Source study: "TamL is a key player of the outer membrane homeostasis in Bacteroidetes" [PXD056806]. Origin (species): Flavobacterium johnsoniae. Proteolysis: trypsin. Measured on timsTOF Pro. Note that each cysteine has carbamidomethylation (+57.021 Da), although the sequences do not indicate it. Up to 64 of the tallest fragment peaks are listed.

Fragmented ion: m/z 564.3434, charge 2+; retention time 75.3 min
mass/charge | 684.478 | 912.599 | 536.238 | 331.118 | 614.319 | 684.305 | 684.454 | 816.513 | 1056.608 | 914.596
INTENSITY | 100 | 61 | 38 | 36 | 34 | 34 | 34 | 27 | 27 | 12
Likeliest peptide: NTDLGLLLIR - 0.70; or NTDLGLLLLR - 0.20
I/L variants: identical fragment masses.
Identified fragments, assuming the first:
  614.32 b6
  684.48 y6
  912.60 y8